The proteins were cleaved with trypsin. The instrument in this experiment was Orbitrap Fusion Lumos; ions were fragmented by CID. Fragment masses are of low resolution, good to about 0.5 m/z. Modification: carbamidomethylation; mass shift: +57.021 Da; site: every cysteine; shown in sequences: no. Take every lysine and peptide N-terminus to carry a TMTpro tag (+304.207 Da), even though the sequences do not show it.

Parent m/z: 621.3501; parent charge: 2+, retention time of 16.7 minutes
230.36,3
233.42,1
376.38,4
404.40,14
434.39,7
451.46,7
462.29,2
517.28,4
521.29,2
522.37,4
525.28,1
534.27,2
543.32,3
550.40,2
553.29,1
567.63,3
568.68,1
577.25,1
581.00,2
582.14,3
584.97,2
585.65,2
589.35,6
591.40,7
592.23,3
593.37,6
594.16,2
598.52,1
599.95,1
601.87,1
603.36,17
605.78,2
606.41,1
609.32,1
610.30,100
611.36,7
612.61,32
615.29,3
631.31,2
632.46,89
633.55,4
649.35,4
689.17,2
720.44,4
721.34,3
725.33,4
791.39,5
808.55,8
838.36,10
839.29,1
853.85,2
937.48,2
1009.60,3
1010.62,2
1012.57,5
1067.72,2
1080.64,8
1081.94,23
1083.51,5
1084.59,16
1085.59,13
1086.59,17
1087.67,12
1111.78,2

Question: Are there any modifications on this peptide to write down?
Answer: No modifications to list.

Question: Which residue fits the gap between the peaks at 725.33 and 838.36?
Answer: Gap 113.03: leucine or isoleucine (L/I), residue mass 113.08.

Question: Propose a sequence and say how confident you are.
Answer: VIDGPHSGR
Est. probability: 0.99

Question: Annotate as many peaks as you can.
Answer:
ion	m/z
y6+	610.30
y7+	725.33
y8+	838.36
b1+	404.40
b2+	517.28
b3+	632.46
y6-NH3+	593.37
a1+	376.38
precursor-H2O++	612.61
y6+ isotope	611.36
b3+ isotope	633.55
y8+ isotope	839.29

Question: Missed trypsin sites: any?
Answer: Missed cleavages: none.

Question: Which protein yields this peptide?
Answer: Transcription elongation factor SPT5 (SUPT5H, O00267), residues 602 to 610.